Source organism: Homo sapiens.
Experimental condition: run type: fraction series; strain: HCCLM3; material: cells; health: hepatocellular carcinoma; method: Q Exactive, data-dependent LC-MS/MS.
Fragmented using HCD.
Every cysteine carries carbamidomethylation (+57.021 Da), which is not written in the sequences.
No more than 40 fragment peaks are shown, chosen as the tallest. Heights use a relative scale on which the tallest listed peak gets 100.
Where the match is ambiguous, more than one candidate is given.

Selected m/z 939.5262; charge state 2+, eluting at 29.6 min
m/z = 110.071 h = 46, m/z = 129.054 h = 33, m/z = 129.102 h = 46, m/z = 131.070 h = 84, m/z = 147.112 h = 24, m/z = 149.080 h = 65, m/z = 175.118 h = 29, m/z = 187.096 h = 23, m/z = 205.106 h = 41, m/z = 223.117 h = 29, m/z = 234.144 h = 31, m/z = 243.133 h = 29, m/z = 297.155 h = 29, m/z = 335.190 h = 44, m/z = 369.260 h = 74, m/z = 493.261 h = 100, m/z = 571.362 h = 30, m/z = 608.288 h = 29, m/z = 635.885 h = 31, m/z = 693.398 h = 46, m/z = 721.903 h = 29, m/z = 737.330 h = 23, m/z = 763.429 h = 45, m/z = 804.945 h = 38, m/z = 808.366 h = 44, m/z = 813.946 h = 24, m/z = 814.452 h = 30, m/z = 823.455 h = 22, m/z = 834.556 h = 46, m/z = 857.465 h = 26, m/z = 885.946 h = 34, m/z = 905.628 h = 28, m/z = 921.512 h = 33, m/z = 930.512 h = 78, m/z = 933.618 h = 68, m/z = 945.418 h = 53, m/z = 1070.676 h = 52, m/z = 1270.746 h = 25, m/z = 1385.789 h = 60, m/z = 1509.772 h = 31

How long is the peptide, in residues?
18 residues long.

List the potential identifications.
VLRPGLVVVHAEDGTTSK
How sure: very strong
Not ruled out: none found

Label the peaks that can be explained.
y1 = 147.112 | y2 = 234.144 | y3 = 335.190 | y5 = 493.261 | y6 = 608.288 | y7 = 737.330 | y8 = 808.366 | y9 = 945.418 | y15 = 1509.772 | b3 = 369.260 | b8 = 834.556 | b9 = 933.618 | b10 = 1070.676 | b11++ = 571.362 | b12 = 1270.746 | b12++ = 635.885 | b13 = 1385.789 | b13++ = 693.398 | b14++ = 721.903 | y1-H2O = 129.102 | b15-H2O++ = 763.429 | b16-H2O++ = 813.946 | b16-NH3++ = 814.452 | b17-H2O++ = 857.465 | a9 = 905.628 | parent-H2O++ = 930.512 | immonium H = 110.071

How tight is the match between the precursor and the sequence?
The error is +0.4 ppm relative to the theoretical m/z of 939.5258.

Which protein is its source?
ATP synthase F(1) complex subunit delta, mitochondrial (ATP5F1D, P30049), residues 79 to 96.